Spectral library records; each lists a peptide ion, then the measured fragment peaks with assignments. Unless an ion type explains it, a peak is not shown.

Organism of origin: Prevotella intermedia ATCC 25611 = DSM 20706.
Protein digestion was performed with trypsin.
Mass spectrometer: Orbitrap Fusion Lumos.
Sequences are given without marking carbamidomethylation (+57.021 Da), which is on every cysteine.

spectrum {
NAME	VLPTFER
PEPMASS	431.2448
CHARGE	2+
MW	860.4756
84.04 (20) "imm E-18"
86.10 (596) "imm L/I"
112.09 (32) "imm R-17"
120.08 (54) "imm F"
158.09 (41) "y1-17"
171.11 (135) "internal PT-28"
175.12 (280) "y1"
181.10 (45) "internal PT-18"
185.16 (709) "a2"
199.11 (137) "internal PT"
213.16 (123) "b2"
249.12 (46) "internal TF"
287.13 (38) "y2-17"
304.16 (46) "y2"
316.16 (44) "y5-18^2"
325.17 (331) "y5^2"
434.20 (42) "y3-17"
451.23 (269) "y3"
552.28 (570) "y4"
631.32 (69) "y5-18"
632.31 (66) "y5-17"
649.33 (999) "y5"
}
Match confidence: secure, 99%